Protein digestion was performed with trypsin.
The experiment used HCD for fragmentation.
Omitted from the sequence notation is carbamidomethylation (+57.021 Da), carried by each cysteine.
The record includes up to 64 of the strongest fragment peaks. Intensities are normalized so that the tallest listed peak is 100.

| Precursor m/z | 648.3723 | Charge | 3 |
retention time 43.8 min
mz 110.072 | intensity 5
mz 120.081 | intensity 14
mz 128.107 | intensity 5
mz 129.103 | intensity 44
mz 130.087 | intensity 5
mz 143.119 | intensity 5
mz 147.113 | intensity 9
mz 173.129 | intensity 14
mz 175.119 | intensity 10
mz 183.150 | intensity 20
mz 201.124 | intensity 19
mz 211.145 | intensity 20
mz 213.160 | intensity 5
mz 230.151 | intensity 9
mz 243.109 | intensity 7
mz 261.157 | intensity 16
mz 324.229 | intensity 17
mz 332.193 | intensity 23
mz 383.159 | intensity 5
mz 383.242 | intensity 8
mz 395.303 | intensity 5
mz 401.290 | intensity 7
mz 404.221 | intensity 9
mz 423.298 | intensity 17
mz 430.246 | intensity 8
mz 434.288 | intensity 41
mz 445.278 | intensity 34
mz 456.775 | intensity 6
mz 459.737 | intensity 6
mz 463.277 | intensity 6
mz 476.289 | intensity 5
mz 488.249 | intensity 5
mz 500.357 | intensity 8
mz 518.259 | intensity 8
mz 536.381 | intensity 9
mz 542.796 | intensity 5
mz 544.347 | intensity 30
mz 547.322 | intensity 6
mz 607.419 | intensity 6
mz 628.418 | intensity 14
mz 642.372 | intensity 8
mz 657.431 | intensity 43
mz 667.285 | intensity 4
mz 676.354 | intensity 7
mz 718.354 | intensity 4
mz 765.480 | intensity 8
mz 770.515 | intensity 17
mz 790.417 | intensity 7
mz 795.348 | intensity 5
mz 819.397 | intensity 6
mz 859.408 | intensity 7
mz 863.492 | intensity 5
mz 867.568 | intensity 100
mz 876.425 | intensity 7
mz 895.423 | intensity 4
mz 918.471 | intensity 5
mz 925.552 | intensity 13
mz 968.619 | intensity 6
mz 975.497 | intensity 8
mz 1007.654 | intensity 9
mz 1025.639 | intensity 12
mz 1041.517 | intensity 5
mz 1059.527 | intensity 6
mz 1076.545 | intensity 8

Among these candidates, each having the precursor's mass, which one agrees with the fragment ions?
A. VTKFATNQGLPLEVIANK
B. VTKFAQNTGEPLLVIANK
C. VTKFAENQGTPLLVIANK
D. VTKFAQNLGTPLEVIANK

VTKFAENQGTPLLVIANK (C).

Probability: 99%
Fragment annotation: 120.08 imm. F, 129.10 y1-H2O, 130.09 y1-NH3, 147.11 y1, 173.13 a2, 183.15 int. PL-CO, 201.12 b2, 211.15 int. PL, 213.16 int. LV, 230.15 int. TK, 243.11 int. NQ, 261.16 y2, 324.23 int. PLL, 332.19 y3, 423.30 int. PLLV, 434.29 y8++, 445.28 y4, 459.74 b8++, 476.29 b4, 488.25 b9++, 536.38 int. PLLVI, 544.35 y5, 547.32 b5, 607.42 int. PLLVIA, 642.37 precursor-H2O+++, 657.43 y6, 770.52 y7, 790.42 b7, 867.57 y8, 918.47 b8, 968.62 y9, 975.50 b9, 1025.64 y10, 1076.55 b10